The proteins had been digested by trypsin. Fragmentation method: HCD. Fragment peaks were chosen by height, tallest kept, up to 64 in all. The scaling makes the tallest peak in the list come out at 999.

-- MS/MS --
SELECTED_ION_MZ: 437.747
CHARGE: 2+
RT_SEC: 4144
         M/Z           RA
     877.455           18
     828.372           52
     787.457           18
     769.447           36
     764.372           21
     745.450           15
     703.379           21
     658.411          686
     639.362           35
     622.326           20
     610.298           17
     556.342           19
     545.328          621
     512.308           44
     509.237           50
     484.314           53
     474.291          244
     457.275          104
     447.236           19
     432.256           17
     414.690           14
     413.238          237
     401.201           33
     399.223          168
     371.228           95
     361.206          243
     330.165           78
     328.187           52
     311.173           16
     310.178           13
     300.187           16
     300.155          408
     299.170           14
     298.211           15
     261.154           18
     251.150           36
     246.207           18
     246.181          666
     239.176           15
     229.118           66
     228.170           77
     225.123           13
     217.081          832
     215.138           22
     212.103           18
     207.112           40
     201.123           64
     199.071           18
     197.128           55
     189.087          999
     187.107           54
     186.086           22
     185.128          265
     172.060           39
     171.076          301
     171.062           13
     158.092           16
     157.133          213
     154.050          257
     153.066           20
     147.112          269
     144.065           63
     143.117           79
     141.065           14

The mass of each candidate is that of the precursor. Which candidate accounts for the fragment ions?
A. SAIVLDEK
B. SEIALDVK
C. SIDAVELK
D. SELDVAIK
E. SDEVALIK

Best fit: B

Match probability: 0.99
Matched peaks:
a2 189.09
b2 217.08
y6 658.41
y2 246.18
y5 545.33
internal ALD 300.16
y1 147.11
internal IA 185.13
y4 474.29
y3 361.21
internal IALD 413.24
internal IA-CO 157.13
internal ALDV 399.22
b3 330.17
y2-H2O 228.17
internal LD 229.12
internal LD-CO 201.12
internal LDV 328.19
y7-H2O 769.45
b4 401.20
y7 787.46
b2-H2O 199.07
internal IAL 298.21